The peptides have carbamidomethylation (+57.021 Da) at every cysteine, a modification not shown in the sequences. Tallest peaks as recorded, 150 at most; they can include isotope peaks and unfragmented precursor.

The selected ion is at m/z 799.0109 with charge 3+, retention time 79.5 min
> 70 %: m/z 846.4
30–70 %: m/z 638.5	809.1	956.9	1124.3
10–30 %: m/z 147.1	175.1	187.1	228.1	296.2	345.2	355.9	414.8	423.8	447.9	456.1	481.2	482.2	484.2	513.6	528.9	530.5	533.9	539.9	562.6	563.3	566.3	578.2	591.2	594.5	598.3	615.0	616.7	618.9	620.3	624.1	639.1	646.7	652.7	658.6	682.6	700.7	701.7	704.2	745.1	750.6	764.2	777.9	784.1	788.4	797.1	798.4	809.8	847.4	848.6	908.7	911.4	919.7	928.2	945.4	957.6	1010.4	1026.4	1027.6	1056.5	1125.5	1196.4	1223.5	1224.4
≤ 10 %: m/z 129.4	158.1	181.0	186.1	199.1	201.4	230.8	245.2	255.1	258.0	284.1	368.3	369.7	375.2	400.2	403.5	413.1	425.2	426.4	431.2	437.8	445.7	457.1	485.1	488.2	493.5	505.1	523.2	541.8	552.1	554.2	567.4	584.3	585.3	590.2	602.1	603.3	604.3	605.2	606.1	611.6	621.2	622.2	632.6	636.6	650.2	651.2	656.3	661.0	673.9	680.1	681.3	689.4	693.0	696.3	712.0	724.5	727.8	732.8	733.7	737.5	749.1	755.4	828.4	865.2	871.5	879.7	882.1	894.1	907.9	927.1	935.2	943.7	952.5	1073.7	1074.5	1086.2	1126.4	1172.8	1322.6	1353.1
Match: S[Phospho]GSHSNDEDDVVQVPETSSPTK - 50% / SGSHS[Phospho]NDEDDVVQVPETSSPTK - 25% / SGS[Phospho]HSNDEDDVVQVPETSSPTK - 20%
The doubt is over which residue is modified.
Protein's organism: Saccharomyces cerevisiae
Peak annotations under the best match:
147.1 y1+
284.1 a3+
345.2 y3+
375.2 y7++
447.9 b8++
505.1 b9++
513.6 b10-H3PO4++
562.6 b10++
620.3 y6+
621.2 y6+ 13C
636.6 y12++
650.2 b6+
828.4 y8-H2O+
846.4 y8+
847.4 y8+ 13C
945.4 y9+
1026.4 b10-H3PO4+ or b19++
1056.5 y10-NH3+
1074.5 b20++
1086.2 y20++
1124.3 b10+
1125.5 b10+ 13C
1223.5 b11+
1224.4 b11+ 13C
1322.6 b12+

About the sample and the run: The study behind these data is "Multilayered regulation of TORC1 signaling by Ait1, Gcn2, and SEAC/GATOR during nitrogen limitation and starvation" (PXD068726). The sample was obtained from Saccharomyces cerevisiae. Protein cleavage by trypsin. Instrument for these spectra: Orbitrap Fusion Lumos. The fragment scans are low resolution (about ±0.5 m/z).